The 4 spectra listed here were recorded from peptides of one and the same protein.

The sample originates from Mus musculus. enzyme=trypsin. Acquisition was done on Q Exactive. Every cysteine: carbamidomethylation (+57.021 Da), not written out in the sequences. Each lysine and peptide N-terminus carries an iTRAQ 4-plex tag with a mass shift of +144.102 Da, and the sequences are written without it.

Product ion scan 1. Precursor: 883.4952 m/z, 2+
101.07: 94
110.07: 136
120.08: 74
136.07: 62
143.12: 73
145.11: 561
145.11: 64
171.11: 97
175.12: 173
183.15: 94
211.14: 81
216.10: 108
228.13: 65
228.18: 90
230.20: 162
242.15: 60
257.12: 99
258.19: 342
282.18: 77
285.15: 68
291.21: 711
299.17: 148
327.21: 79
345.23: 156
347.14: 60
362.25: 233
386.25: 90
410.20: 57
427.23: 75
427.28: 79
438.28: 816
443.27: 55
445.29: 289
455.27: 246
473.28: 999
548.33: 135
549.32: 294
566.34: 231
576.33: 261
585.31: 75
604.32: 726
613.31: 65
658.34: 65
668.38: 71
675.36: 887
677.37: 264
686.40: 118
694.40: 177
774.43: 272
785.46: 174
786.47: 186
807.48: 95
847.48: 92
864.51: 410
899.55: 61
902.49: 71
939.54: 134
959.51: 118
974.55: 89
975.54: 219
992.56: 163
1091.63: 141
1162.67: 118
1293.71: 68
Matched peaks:
y1: 291.21
y2: 438.28
y3: 566.34
y4: 694.40
y5: 807.48
y6: 864.51
y7: 992.56
y8: 1091.63
y9: 1162.67
y10: 1293.71
b1: 258.19
b2: 345.23
b3: 473.28
b4: 604.32
b5: 675.36
b6: 774.43
b7: 902.49
b8: 959.51
y3-H2O: 548.33
y3-NH3: 549.32
y4-NH3: 677.37
y6-NH3: 847.48
y7-NH3: 975.54
b2-H2O: 327.21
b3-H2O: 455.27
b5-NH3: 658.34
a1: 230.20
a3: 445.29
a4: 576.33
int. AV-CO: 143.12
int. AV: 171.11
int. SQ: 216.10
int. VQ: 228.13
int. LQ: 242.15
int. QQ: 257.12
int. VQG: 285.15
int. AVQ: 299.17
int. SQM: 347.14
int. QGLQ: 427.23
immonium Q: 101.07
immonium F: 120.08
cleaved tag: 145.11
Best match: LSQMAVQGLQQFK (confidence 99%)

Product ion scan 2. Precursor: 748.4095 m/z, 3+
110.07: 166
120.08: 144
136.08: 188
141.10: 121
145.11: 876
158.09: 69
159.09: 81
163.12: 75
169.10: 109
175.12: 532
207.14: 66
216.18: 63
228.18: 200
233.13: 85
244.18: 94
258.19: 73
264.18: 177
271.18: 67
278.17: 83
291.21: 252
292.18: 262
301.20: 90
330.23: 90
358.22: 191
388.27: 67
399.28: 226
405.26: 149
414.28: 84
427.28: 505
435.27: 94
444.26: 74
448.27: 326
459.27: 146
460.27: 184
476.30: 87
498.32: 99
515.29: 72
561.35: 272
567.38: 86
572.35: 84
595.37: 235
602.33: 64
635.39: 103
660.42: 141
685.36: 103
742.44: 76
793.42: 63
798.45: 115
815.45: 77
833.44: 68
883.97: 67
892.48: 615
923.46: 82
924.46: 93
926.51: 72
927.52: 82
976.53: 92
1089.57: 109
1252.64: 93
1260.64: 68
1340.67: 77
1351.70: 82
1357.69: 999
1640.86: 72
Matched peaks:
y1: 175.12
y3: 435.27
y5: 635.39
y6: 798.45
y7: 926.51
y8: 1089.57
y10: 1260.64
y11: 1357.69
y12 2+: 815.45
y14 2+: 892.48
y16 2+: 976.53
b1: 292.18
b3: 460.27
y1-NH3: 158.09
y2-NH3: 271.18
y11-NH3: 1340.67
y14-NH3 2+: 883.97
a1: 264.18
int. PGK: 427.28
int. APGK: 498.32
int. PAPGK: 595.37
immonium F: 120.08
immonium Y: 136.08
cleaved tag: 145.11
y7 isotope: 927.52
Best match: FPAPGKPGNYQYTVFLR (confidence 99%)

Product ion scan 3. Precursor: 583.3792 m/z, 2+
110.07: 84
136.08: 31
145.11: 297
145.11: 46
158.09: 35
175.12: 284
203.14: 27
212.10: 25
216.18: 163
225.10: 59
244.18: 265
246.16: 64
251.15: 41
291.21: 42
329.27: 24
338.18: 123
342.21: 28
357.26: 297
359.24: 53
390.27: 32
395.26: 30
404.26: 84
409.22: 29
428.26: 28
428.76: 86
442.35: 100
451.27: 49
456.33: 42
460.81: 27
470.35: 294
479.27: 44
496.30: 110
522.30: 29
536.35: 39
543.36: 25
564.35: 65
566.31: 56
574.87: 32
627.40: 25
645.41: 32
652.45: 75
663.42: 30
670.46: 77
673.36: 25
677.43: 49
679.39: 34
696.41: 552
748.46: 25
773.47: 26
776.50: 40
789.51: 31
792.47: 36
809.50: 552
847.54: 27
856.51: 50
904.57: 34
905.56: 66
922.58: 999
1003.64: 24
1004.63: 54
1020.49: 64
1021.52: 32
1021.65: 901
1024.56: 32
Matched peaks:
y1: 175.12
y2: 246.16
y3: 359.24
y4: 496.30
y6: 696.41
y7: 809.50
y8: 922.58
b1: 244.18
b2: 357.26
b3: 470.35
b5: 670.46
b6 2+: 404.26
b7 2+: 460.81
y1-NH3: 158.09
y3-NH3: 342.21
y4-NH3: 479.27
y5-NH3: 566.31
y6-NH3: 679.39
y7-NH3: 792.47
y8-H2O: 904.57
y8-NH3: 905.56
b5-H2O: 652.45
b6-H2O: 789.51
b6-H2O 2+: 395.26
a1: 216.18
a2: 329.27
a3: 442.35
p-NH3 2+: 574.87
int. SH: 225.10
int. HL: 251.15
int. LSH: 338.18
int. SHLA: 409.22
int. LLSH: 451.27
immonium H: 110.07
cleaved tag: 145.11
Best match: VLLLSHLAR (confidence 99%)

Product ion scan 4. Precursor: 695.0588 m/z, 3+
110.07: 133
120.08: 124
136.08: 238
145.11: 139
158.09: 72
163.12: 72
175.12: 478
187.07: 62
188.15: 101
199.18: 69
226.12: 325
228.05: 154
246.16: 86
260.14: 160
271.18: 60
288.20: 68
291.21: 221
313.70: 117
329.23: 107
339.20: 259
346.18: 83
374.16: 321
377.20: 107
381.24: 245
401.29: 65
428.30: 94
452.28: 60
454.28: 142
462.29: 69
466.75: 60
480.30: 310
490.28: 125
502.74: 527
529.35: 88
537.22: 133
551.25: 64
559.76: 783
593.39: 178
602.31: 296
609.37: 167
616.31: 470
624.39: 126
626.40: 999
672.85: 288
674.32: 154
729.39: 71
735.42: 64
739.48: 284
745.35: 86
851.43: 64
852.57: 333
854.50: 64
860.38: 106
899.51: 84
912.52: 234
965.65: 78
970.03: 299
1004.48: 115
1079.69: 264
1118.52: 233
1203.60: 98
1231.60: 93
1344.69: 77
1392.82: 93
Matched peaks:
y1: 175.12
y2: 288.20
y3: 401.29
y4: 529.35
y5: 626.40
y5 2+: 313.70
y6: 739.48
y7: 852.57
y8: 965.65
y9: 1079.69
y12: 1392.82
y16 2+: 912.52
b1: 260.14
b5 2+: 346.18
b8: 1004.48
b8 2+: 502.74
b9: 1118.52
b9 2+: 559.76
b10: 1231.60
b10 2+: 616.31
b11: 1344.69
b11 2+: 672.85
b12 2+: 729.39
y1-NH3: 158.09
y2-NH3: 271.18
y5-NH3: 609.37
b5-NH3: 674.32
b9-NH3 2+: 551.25
a10: 1203.60
int. PQ: 226.12
int. IPQ: 339.20
cleaved tag: 145.11
Best match: DSTSRPTDNILIPQLIR (confidence 99%)

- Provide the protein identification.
  Translocation protein SEC63 homolog (Sec63, Q8VHE0).

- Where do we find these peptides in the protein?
  DSTSRPTDNILIPQLIR (263-279), VLLLSHLAR (303-311), LSQMAVQGLQQFK (369-381), FPAPGKPGNYQYTVFLR (683-699).

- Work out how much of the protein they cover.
  The peptides include 56 of the 760 residues of the protein (7%).